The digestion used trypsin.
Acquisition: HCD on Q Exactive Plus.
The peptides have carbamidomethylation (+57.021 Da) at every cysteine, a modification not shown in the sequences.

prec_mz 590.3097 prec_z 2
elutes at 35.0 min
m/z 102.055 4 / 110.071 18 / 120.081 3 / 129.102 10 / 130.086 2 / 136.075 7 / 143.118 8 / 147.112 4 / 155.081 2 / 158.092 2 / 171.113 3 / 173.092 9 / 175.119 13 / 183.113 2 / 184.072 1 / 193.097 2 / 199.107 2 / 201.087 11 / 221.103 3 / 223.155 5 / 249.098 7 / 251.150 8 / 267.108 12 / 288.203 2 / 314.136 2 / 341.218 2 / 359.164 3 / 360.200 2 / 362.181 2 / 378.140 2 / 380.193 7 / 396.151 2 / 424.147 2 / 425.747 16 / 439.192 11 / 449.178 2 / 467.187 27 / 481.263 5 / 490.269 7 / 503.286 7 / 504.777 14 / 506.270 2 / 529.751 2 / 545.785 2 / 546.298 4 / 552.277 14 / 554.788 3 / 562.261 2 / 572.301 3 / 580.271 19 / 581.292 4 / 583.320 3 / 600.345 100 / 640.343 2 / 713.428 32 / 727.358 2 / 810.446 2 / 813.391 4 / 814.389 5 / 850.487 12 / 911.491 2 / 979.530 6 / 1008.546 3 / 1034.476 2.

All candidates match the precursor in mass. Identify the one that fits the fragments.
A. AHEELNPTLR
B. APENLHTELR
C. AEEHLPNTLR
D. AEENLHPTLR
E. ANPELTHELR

Select C (AEEHLPNTLR). How many b and y ions does each candidate match? 7 for A, 4 for B, 12 for C, 8 for D and 3 for E.

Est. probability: 0.99
Fragment ions:
immonium E: 102.055
immonium H: 110.071
y1-NH3: 158.092
a2: 173.092
y1: 175.119
b2: 201.087
int(HL-CO): 223.155
int(EH-H2O): 249.098
int(HL): 251.150
int(EH): 267.108
y2: 288.203
int(EHL-H2O): 362.181
int(EEH-H2O): 378.140
int(EHL): 380.193
int(EEH): 396.151
y7++: 425.747
a4: 439.192
b4-H2O: 449.178
b4: 467.187
y8-H2O++: 481.263
y8++: 490.269
y9-H2O++: 545.785
a5: 552.277
y9++: 554.788
b5-H2O: 562.261
b5: 580.271
y5-NH3: 583.320
y5: 600.345
y6: 713.428
y7: 850.487
y8: 979.530